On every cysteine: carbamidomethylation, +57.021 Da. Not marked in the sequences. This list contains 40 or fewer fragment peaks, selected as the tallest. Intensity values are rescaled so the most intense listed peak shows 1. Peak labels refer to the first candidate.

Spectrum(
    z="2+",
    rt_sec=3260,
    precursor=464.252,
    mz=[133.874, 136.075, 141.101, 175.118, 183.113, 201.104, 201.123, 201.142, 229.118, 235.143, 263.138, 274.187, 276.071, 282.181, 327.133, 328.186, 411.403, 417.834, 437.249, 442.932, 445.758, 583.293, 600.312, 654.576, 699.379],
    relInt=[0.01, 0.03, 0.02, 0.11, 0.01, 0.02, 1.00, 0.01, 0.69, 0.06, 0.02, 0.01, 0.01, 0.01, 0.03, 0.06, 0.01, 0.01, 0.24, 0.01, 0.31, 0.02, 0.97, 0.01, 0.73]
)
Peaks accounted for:
y1 +R	175.118
y2 +V	274.187
y3 +Y	437.249
y4 +Y	600.312
y5 +V	699.379
b2 +DL	229.118
b3 +V	328.186
a2	201.123
VY-CO internal	235.143
VY internal	263.138
YY internal	327.133
immonium Y	136.075
Candidate peptides:
1. DLVYYVR (99%)
PTMs: none | Molecular formula: C44H66N10O12 | Theoretical neutral mass: 926.4862 Da | Matched intensity: 89% | Termini: one end was not made by the enzyme | Order not shown by the fragments: D1-L2

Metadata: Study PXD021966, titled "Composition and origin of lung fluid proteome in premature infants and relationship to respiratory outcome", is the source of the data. The analysed material came from Homo sapiens. Global proteomics of tracheal aspirate and plasma from intubated extremely premature infants with lung injury, to find the composition and origin of lung fluid proteins and candidate biomarkers of later respiratory outcome. This deposit contains tracheal aspirate and plasma runs from different infants. Experimental condition: material: tracheal aspirate; clinical group: intubated premature infant with lung injury. Digestion was done with trypsin. Measured on Q Exactive (HCD).